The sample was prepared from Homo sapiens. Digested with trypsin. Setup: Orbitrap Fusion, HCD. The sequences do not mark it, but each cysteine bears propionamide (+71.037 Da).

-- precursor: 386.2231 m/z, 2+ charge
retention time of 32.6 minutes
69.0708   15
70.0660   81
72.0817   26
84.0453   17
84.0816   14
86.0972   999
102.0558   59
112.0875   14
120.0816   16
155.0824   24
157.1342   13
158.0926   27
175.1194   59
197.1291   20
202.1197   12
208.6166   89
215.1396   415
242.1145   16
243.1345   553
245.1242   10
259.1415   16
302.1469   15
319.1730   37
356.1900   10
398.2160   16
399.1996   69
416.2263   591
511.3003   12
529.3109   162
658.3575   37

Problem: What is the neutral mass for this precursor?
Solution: 770.432 Da, from (m/z − 1.00728) × 2.

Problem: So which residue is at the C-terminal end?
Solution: Arginine, symbol R.

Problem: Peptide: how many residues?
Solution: Residues: 7.

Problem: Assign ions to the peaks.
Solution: immonium P 70.0660, immonium E-H2O 84.0453, immonium L/I 86.0972, immonium E 102.0558, immonium R-NH3 112.0875, internal PG 155.0824, y1-NH3 158.0926, y1 175.1194, y4²⁺ 208.6166, a2 215.1396, internal PGS 242.1145, b2 243.1345, y2-NH3 245.1242, y3-NH3 302.1469, y3 319.1730, y4-H2O 398.2160, y4-NH3 399.1996, y4 416.2263, y5-H2O 511.3003, y5 529.3109, y6 658.3575

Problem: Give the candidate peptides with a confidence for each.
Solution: LEIPGSR 0.98